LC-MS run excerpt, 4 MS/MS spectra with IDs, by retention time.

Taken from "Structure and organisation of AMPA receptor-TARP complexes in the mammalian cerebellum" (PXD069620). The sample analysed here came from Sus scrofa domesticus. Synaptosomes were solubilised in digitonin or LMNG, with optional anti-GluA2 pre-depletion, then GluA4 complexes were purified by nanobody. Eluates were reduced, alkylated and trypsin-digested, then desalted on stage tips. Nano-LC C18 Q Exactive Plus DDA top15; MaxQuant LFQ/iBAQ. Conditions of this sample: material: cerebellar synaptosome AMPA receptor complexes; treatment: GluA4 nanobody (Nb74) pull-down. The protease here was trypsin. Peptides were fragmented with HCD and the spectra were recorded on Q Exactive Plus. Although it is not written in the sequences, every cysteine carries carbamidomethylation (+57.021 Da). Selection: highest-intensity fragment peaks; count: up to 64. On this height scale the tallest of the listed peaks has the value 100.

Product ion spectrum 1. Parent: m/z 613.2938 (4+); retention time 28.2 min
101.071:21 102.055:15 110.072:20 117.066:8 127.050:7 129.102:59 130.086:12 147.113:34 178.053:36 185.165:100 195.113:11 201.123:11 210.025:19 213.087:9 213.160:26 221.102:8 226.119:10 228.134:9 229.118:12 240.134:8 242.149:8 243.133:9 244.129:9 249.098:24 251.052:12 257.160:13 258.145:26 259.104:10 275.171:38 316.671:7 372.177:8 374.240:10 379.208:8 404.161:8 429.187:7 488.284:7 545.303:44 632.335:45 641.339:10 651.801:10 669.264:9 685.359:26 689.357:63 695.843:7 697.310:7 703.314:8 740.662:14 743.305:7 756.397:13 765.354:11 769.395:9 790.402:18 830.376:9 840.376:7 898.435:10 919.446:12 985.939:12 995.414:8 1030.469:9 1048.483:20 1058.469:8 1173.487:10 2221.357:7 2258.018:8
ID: VLQHYQECDKVEETGSGNVQK isolated at M+2, near certain
Calculated monoisotopic mass: 2447.1387 Da
Intensity explained: 73%
Annotation: [(101.071, "immonium Q"), (102.055, "immonium E"), (110.072, "immonium H"), (129.102, "y1-H2O"), (130.086, "y1-NH3"), (147.113, "y1"), (185.165, "a2"), (201.123, "VE-CO internal"), (213.160, "b2"), (228.134, "VQ internal"), (229.118, "VE internal"), (242.149, "LQ internal"), (244.129, "DK internal"), (257.160, "y2-H2O"), (258.145, "y2-NH3"), (259.104, "SGN internal"), (275.171, "y2"), (316.671, "y6²⁺"), (374.240, "y3"), (379.208, "LQH internal"), (404.161, "CDK internal"), (429.187, "QHY internal"), (488.284, "y4"), (545.303, "y5"), (632.335, "y6"), (641.339, "b5"), (689.357, "y7"), (695.843, "y13²⁺"), (703.314, "y18³⁺"), (765.354, "b12²⁺"), (769.395, "b6"), (790.402, "y8"), (840.376, "y15²⁺"), (898.435, "b7"), (919.446, "y9"), (985.939, "y17²⁺"), (1030.469, "y10-H2O"), (1048.483, "y10"), (1058.469, "b8"), (1173.487, "b9")]

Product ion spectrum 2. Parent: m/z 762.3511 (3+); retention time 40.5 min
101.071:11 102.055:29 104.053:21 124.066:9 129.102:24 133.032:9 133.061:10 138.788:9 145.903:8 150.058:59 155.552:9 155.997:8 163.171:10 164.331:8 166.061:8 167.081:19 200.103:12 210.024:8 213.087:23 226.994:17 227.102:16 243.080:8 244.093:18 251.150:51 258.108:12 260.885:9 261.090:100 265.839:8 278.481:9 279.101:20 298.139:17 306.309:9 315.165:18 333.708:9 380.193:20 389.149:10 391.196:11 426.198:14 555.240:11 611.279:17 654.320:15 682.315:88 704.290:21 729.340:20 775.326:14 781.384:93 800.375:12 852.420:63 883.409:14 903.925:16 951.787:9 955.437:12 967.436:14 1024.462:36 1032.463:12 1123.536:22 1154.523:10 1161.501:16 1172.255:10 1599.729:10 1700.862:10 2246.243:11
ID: LHESSGAVAN(deam)GVEEKAPEAQEM isolated at M+1, very likely
Calculated monoisotopic mass: 2283.0325 Da
Intensity explained: 72%
Annotation: [(101.071, "immonium Q"), (102.055, "immonium E"), (104.053, "immonium M"), (150.058, "y1"), (200.103, "AQ internal"), (227.102, "PE internal"), (244.093, "AN(deam)G internal"), (251.150, "b2"), (258.108, "QE internal"), (261.090, "y2-H2O"), (279.101, "y2"), (298.139, "APE internal"), (315.165, "SGAV internal"), (380.193, "b3"), (389.149, "y3-H2O"), (391.196, "b8²⁺"), (426.198, "PEAQ internal"), (555.240, "PEAQE internal"), (611.279, "b6"), (654.320, "a7"), (682.315, "b7"), (704.290, "y6"), (775.326, "y7"), (781.384, "b8"), (852.420, "b9"), (903.925, "b18²⁺"), (967.436, "b10"), (1024.462, "b11"), (1032.463, "y9"), (1123.536, "b12"), (1161.501, "y10")]

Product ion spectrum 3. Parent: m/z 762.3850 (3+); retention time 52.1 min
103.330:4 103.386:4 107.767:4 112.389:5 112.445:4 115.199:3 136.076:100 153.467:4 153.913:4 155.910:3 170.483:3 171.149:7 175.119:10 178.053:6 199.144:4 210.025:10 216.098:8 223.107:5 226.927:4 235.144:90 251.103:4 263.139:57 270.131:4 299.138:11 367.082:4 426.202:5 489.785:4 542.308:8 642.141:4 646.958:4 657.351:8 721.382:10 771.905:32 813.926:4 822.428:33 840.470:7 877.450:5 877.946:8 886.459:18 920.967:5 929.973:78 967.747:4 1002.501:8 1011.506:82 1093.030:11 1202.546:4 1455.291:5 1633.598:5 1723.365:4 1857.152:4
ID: VYYSQTTQTESRPLMGPGIR isolated at M+1, near certain
Calculated monoisotopic mass: 2283.1318 Da
Intensity explained: 82%
Annotation: [(136.076, "immonium Y"), (175.119, "y1"), (216.098, "SQ internal"), (223.107, "YS-CO internal"), (235.144, "a2"), (251.103, "YS internal"), (263.139, "b2"), (426.202, "b3"), (542.308, "y10²⁺"), (657.351, "y12²⁺"), (721.382, "y13²⁺"), (771.905, "y14²⁺"), (822.428, "y15²⁺"), (840.470, "y8"), (877.450, "y16-H2O²⁺"), (877.946, "y16-NH3²⁺"), (886.459, "y16²⁺"), (920.967, "y17-H2O²⁺"), (929.973, "y17²⁺"), (1002.501, "y18-H2O²⁺"), (1011.506, "y18²⁺"), (1093.030, "y19²⁺")]

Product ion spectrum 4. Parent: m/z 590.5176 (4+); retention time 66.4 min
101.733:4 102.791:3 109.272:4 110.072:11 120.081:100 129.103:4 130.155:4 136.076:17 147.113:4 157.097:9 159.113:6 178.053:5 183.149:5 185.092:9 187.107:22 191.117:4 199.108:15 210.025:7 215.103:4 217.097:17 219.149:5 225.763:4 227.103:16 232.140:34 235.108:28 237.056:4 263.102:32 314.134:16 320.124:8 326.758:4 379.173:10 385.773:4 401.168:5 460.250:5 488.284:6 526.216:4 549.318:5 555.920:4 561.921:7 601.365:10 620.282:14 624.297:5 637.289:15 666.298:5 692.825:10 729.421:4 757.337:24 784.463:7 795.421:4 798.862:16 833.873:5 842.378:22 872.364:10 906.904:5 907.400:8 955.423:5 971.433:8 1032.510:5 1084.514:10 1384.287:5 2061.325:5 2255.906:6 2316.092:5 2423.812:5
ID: FDVSPESPDHYLVDHCIDGR isolated at M+1, near certain
Calculated monoisotopic mass: 2357.0383 Da
Intensity explained: 76%
Annotation: [(110.072, "immonium H"), (120.081, "immonium F"), (136.076, "immonium Y"), (157.097, "SP-CO internal"), (159.113, "VS-CO internal"), (185.092, "SP internal"), (187.107, "VS internal"), (199.108, "PE-CO internal"), (215.103, "DV internal"), (227.103, "PE internal"), (232.140, "y2"), (235.108, "a2"), (263.102, "b2"), (314.134, "SPE internal"), (379.173, "y6²⁺"), (401.168, "SPES internal"), (460.250, "y4"), (526.216, "PESPD internal"), (561.921, "y14³⁺"), (620.282, "y5"), (624.297, "y10²⁺"), (637.289, "y16³⁺"), (666.298, "y17³⁺"), (692.825, "y11²⁺"), (757.337, "y6"), (798.862, "y13²⁺"), (833.873, "y14-NH3²⁺"), (842.378, "y14²⁺"), (872.364, "y7"), (906.904, "y15²⁺"), (907.400, "y15²⁺ isotope"), (955.423, "y16²⁺"), (971.433, "y8"), (1084.514, "y9")]